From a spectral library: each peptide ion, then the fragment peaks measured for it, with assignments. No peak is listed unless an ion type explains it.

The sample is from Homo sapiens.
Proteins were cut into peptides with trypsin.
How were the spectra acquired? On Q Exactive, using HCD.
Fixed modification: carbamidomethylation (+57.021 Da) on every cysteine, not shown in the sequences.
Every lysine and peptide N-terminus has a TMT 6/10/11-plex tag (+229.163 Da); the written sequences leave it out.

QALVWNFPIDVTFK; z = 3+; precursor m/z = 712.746
m/z 120.081 I 374 "Imm-F"
m/z 159.092 I 258 "Imm-W"
m/z 183.149 I 180 "int(PI-CO)"
m/z 201.124 I 48 "int(VT)"
m/z 211.145 I 119 "int(PI)"
m/z 230.171 I 367 "tag ion"
m/z 301.130 I 141 "int(WN)"
m/z 326.172 I 332 "int(PID)"
m/z 358.229 I 149 "b1"
m/z 376.277 I 517 "y1"
m/z 429.267 I 237 "b2"
m/z 473.241 I 35 "int(FPID)"
m/z 523.345 I 359 "y2"
m/z 542.351 I 487 "b3"
m/z 598.350 I 36 "y8²⁺"
m/z 624.393 I 576 "y3"
m/z 641.420 I 1000 "b4"
m/z 705.454 I 37 "y4-H2O"
m/z 723.462 I 203 "y4"
m/z 827.501 I 309 "b5"
m/z 838.489 I 206 "y5"
m/z 941.543 I 312 "b6"
m/z 1048.622 I 192 "y7"
m/z 1088.612 I 71 "b7"
Probability correct: 99%

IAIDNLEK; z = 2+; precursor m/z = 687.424
m/z 230.170 I 1000 "tag ion"
m/z 315.259 I 212 "a1"
m/z 343.254 I 318 "b1"
m/z 376.276 I 397 "y1"
m/z 386.296 I 40 "a2"
m/z 414.291 I 250 "b2"
m/z 487.308 I 31 "y2-H2O"
m/z 499.380 I 29 "a3"
m/z 505.319 I 81 "y2"
m/z 527.374 I 93 "b3"
m/z 618.401 I 69 "y3"
m/z 642.402 I 238 "b4"
m/z 678.912 I 49 "parent-NH3²⁺"
m/z 732.445 I 225 "y4"
m/z 756.447 I 112 "b5"
m/z 847.469 I 96 "y5"
m/z 869.529 I 46 "b6"
m/z 960.554 I 78 "y6"
m/z 998.573 I 54 "b7"
m/z 1031.592 I 167 "y7"
Probability correct: 99%